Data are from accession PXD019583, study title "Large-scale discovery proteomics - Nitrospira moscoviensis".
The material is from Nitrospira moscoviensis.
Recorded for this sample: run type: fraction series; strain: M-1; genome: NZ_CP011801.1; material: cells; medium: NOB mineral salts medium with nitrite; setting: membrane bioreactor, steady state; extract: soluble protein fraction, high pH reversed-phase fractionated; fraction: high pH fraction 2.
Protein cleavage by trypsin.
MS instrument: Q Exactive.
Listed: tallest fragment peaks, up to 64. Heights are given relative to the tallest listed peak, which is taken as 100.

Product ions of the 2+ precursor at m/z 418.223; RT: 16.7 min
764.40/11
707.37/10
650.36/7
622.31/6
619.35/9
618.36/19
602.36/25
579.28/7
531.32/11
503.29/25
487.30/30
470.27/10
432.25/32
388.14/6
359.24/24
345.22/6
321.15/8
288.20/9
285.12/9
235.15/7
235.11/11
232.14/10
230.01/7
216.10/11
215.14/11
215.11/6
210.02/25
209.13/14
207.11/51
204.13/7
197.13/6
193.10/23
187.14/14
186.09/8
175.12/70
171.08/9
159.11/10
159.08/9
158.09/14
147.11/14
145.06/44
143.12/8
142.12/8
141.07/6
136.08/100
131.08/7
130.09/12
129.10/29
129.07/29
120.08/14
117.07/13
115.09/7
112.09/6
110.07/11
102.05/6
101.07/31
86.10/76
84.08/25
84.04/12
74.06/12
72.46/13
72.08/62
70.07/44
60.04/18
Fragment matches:
ion	m/z
y1	175.12
y2	288.20
y3	359.24
y4	487.30
y5	650.36
y6	707.37
y7	764.40
b2	129.07
b3	186.09
y4-NH3	470.27
a2	101.07
a3	158.09
imm Q-NH3	84.04
imm L/I	86.10
imm R-NH3	112.09
imm Y	136.08
Candidate sequences:
#1 AGGYQALR - near certain
Elemental formula: C36H58N12O11; Theoretical neutral mass: 834.4348 Da; Share of listed intensity explained: 38%; Cleavages seen: 7 of 7; From protein: NADH-quinone oxidoreductase subunit F (nuoF, A0A0K2G7R9); Organism: Nitrospira moscoviensis; Residues whose order the peaks leave open: none
Probably co-isolated: SGASVSLGR [z=2] - b2 145.06, b3 216.10, y2 232.14, y3 345.22, y4 432.25, y5 531.32, y6 618.36